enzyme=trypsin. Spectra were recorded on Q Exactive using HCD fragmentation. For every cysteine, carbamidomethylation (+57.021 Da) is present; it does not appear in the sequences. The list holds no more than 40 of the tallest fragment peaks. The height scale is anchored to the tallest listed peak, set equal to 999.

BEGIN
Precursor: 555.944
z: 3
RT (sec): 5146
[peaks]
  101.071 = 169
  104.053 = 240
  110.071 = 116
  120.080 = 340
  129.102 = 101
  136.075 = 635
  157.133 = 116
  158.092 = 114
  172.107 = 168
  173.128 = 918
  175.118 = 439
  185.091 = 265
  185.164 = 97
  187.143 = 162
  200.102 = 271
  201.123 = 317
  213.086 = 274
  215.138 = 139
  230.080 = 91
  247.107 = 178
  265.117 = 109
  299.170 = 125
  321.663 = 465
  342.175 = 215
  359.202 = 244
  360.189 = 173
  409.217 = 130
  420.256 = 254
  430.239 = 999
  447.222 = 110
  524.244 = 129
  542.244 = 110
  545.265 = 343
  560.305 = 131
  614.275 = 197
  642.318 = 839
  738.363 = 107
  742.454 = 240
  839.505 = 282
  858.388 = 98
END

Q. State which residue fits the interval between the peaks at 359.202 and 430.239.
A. For a gap of 71.037, the match is alanine (A), with residue mass 71.037.

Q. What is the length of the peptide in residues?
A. It has 15 residues.

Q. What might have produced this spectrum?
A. SLYTLVMTDPDAPSR
Posterior probability: 99%

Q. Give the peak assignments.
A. 175.118 y1; 359.202 y3; 430.239 y4; 545.265 y5; 642.318 y6; 321.663 y6++; 858.388 y8; 201.123 b2; 158.092 y1-NH3; 342.175 y3-NH3; 447.222 b4-H2O; 560.305 b5-H2O; 173.128 a2; 185.091 int PS; 187.143 int TL-CO; 213.086 int DP; 215.138 int TL; 247.107 int YT-H2O; 265.117 int YT; 104.053 immonium M; 136.075 immonium Y

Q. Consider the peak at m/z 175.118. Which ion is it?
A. m/z 175.118 is labelled y1, which refers to the last residue (R), charge 1+.

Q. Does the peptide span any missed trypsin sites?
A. Zero missed sites.

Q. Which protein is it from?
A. Bm3952, isoform b (Bm1_41005, A0A0H5SCA5), residues 105 to 119.

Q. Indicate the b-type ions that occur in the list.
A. b2.